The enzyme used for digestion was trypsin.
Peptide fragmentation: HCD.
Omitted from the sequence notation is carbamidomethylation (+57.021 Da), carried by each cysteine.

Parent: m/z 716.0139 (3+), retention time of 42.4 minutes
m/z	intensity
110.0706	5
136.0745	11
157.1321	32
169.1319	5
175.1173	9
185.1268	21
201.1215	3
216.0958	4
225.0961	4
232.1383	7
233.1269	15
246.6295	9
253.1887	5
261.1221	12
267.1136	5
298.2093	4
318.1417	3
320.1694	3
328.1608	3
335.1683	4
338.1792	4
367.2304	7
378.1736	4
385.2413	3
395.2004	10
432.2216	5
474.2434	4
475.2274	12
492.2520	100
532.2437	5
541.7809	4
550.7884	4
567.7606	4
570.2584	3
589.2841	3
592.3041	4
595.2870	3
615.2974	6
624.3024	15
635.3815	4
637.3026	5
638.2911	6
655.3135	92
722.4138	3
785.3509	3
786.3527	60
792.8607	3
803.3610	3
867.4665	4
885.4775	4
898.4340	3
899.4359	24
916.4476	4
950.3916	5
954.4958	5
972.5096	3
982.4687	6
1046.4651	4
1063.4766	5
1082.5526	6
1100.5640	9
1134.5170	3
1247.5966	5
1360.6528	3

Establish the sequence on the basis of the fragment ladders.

From precursor m/z 716.0139 and charge 3+, the neutral mass comes to 2145.020 Da.

y series, read from the C-terminus, starting from water plus a proton (19.018):
y1 175.1173: +156.0995 = R
y2 232.1383: +57.0210 = G
y3 395.2004: +163.0621 = Y
y4 492.2520: +97.0516 = P
y5 655.3135: +163.0615 = Y
y6 786.3527: +131.0392 = M
y7 899.4359: +113.0832 = L/I
y8 1046.4651: +147.0292 = M(+15.99)
Step from the last y ion to MH+: 1099.56 = an unassigned stretch

b ions read from the N-terminal end; the starting point is a proton (1.007):
b2 185.1268: +184.1195 = tentatively A + L/I, order unknown
b3 298.2093: +113.0825 = L/I
b4 385.2413: +87.0320 = S
b6 635.3815: +250.1402 = tentatively H + L/I, order unknown
b7 722.4138: +87.0323 = S
b8 885.4775: +163.0637 = Y
b9 972.5096: +87.0321 = S
b10 1100.5640: +128.0544 = Q
b11 1247.5966: +147.0326 = M(+15.99)

Putting the steps together: (184.1195 Da)LS(250.1402 Da)SYSQM[+15.9949]LMYPYGR. This is not a full sequence. Leu and Ile weigh the same, so both are written L.

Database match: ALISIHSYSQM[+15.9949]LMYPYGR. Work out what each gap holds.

184.1195 = AL (calculated 184.121)
250.1402 = IH (calculated 250.143)
Whole peptide: calculated 2145.039 Da, measured 2145.020.

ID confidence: confident, 99%
Labelled peaks: 175.1173 y1, 232.1383 y2, 395.2004 y3, 492.2520 y4, 246.6295 y4++, 655.3135 y5, 328.1608 y5++, 786.3527 y6, 899.4359 y7, 1046.4651 y8, 185.1268 b2, 298.2093 b3, 385.2413 b4, 635.3815 b6, 722.4138 b7, 885.4775 b8, 972.5096 b9, 1100.5640 b10, 550.7884 b10++, 1247.5966 b11, 624.3024 b11++, 378.1736 y3-NH3, 474.2434 y4-H2O, 475.2274 y4-NH3, 638.2911 y5-NH3, 982.4687 y8-CH4SO, 367.2304 b4-H2O, 867.4665 b8-H2O, 954.4958 b9-H2O, 1082.5526 b10-H2O, 541.7809 b10-H2O++, 615.2974 b11-H2O++, 157.1321 a2, 201.1215 int. IS, 216.0958 int. SQ, 225.0961 int. HS, 261.1221 int. M[+15.9949]L, 318.1417 int. PYG, 320.1694 int. SIH-H2O, 338.1792 int. SIH, 110.0706 immonium H, 136.0745 immonium Y